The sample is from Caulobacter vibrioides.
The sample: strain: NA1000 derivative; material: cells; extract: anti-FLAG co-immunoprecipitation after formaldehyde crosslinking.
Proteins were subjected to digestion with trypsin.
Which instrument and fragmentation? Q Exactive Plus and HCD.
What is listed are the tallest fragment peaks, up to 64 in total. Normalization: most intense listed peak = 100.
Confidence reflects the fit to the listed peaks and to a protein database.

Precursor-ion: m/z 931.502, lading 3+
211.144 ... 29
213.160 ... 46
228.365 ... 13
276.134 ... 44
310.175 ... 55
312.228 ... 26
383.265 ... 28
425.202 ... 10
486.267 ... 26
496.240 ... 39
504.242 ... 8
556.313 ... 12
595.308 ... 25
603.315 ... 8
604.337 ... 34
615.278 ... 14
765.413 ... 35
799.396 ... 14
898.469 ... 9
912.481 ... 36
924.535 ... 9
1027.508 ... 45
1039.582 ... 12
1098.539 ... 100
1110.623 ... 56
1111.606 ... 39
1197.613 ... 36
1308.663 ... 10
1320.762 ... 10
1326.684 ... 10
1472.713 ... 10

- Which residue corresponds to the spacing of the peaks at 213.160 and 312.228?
  Measured gap 99.068 versus residue mass 99.068: a match to valine (V).

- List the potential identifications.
  VIVAINKDADAPIFQVADFGLVADYK
Certainty: 99%

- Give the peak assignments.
  310.175 (y2); 425.202 (y3); 496.240 (y4); 595.308 (y5); 765.413 (y7); 912.481 (y8); 1027.508 (y9); 1098.539 (y10); 1197.613 (y11); 213.160 (b2); 312.228 (b3); 383.265 (b4); 1039.582 (b10); 1110.623 (b11); 604.337 (b12^2); 1320.762 (b13); 211.144 (PI internal); 276.134 (FQ internal); 486.267 (PIFQ internal)

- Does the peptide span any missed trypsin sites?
  The count is 1, after K7.

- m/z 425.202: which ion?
  m/z 425.202 corresponds to y3, i.e. the last 3 residues (DYK), charge 1+.

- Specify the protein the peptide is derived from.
  Electron transfer flavoprotein subunit alpha (CCNA_00763, A0A0H3C7R1), residues 273 to 298.